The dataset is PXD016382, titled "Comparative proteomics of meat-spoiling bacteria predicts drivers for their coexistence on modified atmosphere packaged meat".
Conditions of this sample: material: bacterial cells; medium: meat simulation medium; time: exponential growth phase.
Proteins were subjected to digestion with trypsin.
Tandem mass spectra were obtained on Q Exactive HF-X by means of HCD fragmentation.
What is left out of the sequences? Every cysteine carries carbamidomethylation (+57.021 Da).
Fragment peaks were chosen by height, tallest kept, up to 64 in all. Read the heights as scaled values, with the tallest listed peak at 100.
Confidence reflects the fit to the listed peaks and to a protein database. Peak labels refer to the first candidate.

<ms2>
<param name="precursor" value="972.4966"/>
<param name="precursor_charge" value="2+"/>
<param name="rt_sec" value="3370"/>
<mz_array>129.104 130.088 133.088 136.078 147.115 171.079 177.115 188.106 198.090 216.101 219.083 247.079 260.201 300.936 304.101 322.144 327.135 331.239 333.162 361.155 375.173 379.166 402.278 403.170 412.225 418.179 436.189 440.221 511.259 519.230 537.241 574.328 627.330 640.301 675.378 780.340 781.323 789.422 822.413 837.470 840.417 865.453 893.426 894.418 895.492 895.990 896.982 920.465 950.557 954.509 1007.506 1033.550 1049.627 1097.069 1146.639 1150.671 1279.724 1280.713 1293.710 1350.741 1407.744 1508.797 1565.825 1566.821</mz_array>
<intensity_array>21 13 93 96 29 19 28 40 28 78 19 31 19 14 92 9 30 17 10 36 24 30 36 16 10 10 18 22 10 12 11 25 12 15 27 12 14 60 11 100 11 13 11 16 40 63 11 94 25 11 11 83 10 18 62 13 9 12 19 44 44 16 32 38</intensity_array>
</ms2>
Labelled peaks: 147.115 is y1 +K, 260.201 is y2 +I, 331.239 is y3 +A, 402.278 is y4 +A, 574.328 is y6 +GD, 675.378 is y7 +T, 789.422 is y8 +N, 920.465 is y9 +M, 1033.550 is y10 +L, 1146.639 is y11 +L, 1293.710 is y12 +F, 1350.741 is y13 +G, 1407.744 is y14 +G, 1508.797 is y15 +T, 1565.825 is y16 +G, 216.101 is b2 +NT, 379.166 is b3 +Y, 436.189 is b4 +G, 537.241 is b5 +T, 129.104 is y1-H2O, 130.088 is y1-NH3, 198.090 is b2-H2O, 361.155 is b3-H2O, 418.179 is b4-H2O, 519.230 is b5-H2O, 780.340 is b8-H2O, 781.323 is b8-NH3, 893.426 is b9-H2O, 894.418 is b9-NH3, 1007.506 is b10-NH3, 188.106 is a2, 322.144 is int. TYG, 136.078 is Y immonium, 1566.821 is y16 isotope
Shortlist:
  NTYGTGGFLLMNTGDAAIK (confident)
Formula: C85H134N22O28S
Error: +16.9 ppm
Matched intensity: 58%
Bond coverage: 16 of 18
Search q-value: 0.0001
Protein's organism: Brochothrix thermosphacta
Precursor neutral mass: 1942.979 Da
Order not shown by the fragments: N1-T2, G14-D15